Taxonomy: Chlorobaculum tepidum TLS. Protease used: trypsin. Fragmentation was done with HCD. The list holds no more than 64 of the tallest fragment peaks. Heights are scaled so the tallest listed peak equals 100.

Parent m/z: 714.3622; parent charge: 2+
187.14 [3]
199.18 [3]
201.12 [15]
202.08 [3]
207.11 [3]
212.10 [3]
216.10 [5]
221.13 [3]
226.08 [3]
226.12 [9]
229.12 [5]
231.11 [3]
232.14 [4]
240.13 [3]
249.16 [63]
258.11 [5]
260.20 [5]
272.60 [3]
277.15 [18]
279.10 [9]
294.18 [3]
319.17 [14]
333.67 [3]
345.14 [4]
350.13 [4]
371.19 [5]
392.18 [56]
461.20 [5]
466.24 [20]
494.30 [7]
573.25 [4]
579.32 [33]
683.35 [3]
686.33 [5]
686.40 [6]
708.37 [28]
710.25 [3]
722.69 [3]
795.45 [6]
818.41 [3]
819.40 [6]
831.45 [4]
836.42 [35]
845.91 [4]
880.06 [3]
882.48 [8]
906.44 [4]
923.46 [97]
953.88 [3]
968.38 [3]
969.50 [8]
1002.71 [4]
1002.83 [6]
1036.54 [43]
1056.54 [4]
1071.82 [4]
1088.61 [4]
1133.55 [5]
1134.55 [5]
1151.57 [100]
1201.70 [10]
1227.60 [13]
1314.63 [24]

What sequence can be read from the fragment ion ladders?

The 2+ precursor at m/z 714.3622 corresponds to a neutral mass of 1426.710 Da.

y series, read from the C-terminus, starting from water plus a proton (19.018):
y2 232.14: +213.12 = a gap that could be G + R, or N + V
y3 319.17: +87.03 = S
y4 466.24: +147.07 = F
y5 579.32: +113.08 = L/I
y6 708.37: +129.05 = E
y7 836.42: +128.05 = Q
y8 923.46: +87.04 = S
y9 1036.54: +113.08 = L/I
y10 1151.57: +115.03 = D
y11 1314.63: +163.06 = Y
Beyond the last y ion, up to the whole peptide (MH+): 113.09 = L/I

For the b series, read from the N-terminus and start from a proton (1.007):
b2 277.15: +276.14 = a gap that could be L/I + Y
b3 392.18: +115.03 = D

What the steps support is LYDLSQELFS<gap 213.12>; they leave the rest open. I and L are not distinguished.

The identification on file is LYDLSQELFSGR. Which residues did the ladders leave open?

The gap of 213.12 is GR, calculated 213.123.
Whole peptide: calculated 1426.709 Da, measured 1426.710.

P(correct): 99%
Assignments:
1151.57,y10
923.46,y8
249.16,a2
392.18,b3
1036.54,y9
836.42,y7
579.32,y5
708.37,y6
1314.63,y11
466.24,y4
277.15,b2
319.17,y3
279.10,internal YD
819.40,y7-17
1134.55,y10-17
258.11,internal QE
229.12,internal DL
1133.55,y10-18
371.19,internal QEL
216.10,internal SQ
345.14,internal SQE
232.14,y2
818.41,y7-18
Further peaks fit a co-eluting peptide: LSGGGSSSGLMSFLK/2 at m/z 714.36, with b2 201.12, y2 260.20, y4 494.30, y7 795.45, y8 882.48, y9 969.50, y10 1056.54, y13 1227.60